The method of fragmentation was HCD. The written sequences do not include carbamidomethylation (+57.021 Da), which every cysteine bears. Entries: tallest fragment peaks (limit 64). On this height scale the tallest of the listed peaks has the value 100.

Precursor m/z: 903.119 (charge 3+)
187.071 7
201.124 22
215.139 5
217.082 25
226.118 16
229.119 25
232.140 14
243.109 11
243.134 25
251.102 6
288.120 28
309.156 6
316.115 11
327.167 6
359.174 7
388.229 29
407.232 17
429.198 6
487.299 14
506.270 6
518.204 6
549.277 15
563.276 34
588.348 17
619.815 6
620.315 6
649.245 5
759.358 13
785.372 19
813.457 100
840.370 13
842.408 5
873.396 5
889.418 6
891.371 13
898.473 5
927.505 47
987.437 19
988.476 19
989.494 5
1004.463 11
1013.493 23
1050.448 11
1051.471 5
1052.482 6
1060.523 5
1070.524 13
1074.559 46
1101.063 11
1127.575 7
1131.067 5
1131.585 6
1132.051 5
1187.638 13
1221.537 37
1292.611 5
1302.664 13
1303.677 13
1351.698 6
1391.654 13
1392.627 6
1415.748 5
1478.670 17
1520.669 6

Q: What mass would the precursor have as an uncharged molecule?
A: The m/z less the proton mass (1.00728), all multiplied by 3, is 2706.335 Da.

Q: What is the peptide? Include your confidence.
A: TDAYGPPSNFLEIDIFNPQTVGVGR, probability 99%

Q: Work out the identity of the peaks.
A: 187.071 [int(DA)], 201.124 [int(TV)], 215.139 [int(LE-CO)], 217.082 [b(2)], 226.118 [int(PQ)], 229.119 [int(ID)], 232.140 [y(2)], 243.134 [int(LE)], 288.120 [b(3)], 309.156 [int(PQT-H2O)], 327.167 [int(PQT)], 388.229 [y(4)], 407.232 [y(8)^2], 487.299 [y(5)], 588.348 [y(6)], 813.457 [y(8)], 927.505 [y(9)], 1050.448 [b(10)], 1074.559 [y(10)], 1187.638 [y(11)], 1302.664 [y(12)], 1303.677 [y(12)+i], 1415.748 [y(13)], 1520.669 [b(14)]

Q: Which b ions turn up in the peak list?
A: b2, b3, b10 and b14.

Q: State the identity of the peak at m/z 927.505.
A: m/z 927.505 is labelled y(9), which refers to the last 9 residues (NPQTVGVGR), charge 1+.

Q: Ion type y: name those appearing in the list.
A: y2, y4, y5, y6, y8, y9, y10, y11, y12 and y13.